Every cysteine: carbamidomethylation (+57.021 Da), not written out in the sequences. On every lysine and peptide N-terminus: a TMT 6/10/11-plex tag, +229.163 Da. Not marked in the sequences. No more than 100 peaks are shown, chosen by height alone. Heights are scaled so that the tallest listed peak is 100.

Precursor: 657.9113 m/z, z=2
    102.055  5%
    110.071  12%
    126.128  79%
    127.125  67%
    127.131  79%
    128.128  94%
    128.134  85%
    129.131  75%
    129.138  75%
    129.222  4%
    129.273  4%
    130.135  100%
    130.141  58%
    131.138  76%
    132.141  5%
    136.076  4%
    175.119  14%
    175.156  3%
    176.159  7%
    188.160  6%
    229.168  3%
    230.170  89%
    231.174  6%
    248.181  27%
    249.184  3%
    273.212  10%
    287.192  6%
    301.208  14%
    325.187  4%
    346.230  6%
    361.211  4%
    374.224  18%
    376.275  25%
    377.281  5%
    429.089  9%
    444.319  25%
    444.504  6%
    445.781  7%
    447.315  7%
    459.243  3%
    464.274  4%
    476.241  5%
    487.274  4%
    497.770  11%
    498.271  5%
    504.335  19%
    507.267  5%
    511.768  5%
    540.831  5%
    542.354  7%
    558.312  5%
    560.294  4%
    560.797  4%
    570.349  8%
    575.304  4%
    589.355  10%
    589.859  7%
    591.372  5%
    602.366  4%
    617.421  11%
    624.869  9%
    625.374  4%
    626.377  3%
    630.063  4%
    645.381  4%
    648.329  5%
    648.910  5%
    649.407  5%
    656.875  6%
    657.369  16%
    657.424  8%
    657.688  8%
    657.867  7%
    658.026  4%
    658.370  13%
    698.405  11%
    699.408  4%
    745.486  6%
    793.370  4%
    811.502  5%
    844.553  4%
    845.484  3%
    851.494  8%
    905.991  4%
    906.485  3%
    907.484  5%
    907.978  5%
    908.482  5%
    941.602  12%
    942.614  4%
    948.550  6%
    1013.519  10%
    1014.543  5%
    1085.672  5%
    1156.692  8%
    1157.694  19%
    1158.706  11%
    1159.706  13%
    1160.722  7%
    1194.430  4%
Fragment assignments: 376.275: y1 | 447.315: y2 | 504.335: y3 | 617.421: y4 | 745.486: y5 | 844.553: y6 | 941.602: y7 | 287.192: b1 | 374.224: b2 | 570.349: b4 | 698.405: b5 | 811.502: b6 | 851.494: b7-NH3 | 346.230: a2 | 542.354: a4 | 648.910: p-H2O^2 | 325.187: int PVQ | 230.170: whole tag | 126.128: reporter | 127.125: reporter | 127.131: reporter | 128.128: reporter | 128.134: reporter | 129.131: reporter | 129.138: reporter | 130.135: reporter | 130.141: reporter | 131.138: reporter | 132.141: reporter+i | 231.174: whole tag+i | 377.281: y1+i | 649.407: p-H2O^2+i | 699.408: b5+i
Putative IDs:
* GSPVQLGAK (0.99)
Molecular formula: C53[13C]8H105N13[15N]2O16; Calculated monoisotopic mass: 1313.8073 Da; Bond coverage: 8 of 8; Observed mass: 1313.808 Da; Order taken from the database: none

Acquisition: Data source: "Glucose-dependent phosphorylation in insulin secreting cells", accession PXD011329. The biological source of the sample is Rattus norvegicus. The digest was prepared with trypsin. The instrument in this experiment was LTQ Orbitrap Elite.